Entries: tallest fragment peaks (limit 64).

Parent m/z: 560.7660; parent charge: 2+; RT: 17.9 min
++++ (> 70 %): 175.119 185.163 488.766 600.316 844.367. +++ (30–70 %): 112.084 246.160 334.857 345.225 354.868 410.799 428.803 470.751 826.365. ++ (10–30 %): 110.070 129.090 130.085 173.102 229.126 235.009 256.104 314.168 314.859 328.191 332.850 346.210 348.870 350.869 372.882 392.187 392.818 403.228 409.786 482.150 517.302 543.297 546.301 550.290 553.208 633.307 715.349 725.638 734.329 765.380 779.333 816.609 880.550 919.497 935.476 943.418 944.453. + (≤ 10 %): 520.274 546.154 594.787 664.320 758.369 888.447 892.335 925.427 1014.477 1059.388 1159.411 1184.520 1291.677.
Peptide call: LVEDGM(ox)DVAR
Chance of being right: 0.98
Modifications: oxidation on M6 | Molecular formula: C45H77N13O18S | Monoisotopic mass: 1119.5230 Da | Share of listed intensity explained: 19% | Backbone bonds with an ion: 5 of 9 | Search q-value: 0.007 | Protein match: Pyruvate kinase (pyk, Q46078) | Neutral mass: 1119.517 Da
Peaks accounted for: y1 = 175.119, a2 = 185.163, y2-NH3 = 229.126, y2 = 246.160, y3 = 345.225, y6 = 664.320, y7 = 779.333

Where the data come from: Biological source: Corynebacterium glutamicum ATCC 13032. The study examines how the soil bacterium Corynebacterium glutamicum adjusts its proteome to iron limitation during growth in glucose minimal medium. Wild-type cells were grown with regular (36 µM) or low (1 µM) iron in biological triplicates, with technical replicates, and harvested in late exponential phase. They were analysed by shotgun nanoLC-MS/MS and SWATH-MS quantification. Recorded for this sample: strain: ATCC 13032; genotype: wild type; material: cells; medium: glucose minimal medium; time: late exponential phase; treatment: regular iron; dose: 36 µM iron. The peptides come from proteins digested with trypsin. Spectra from TripleTOF 6600.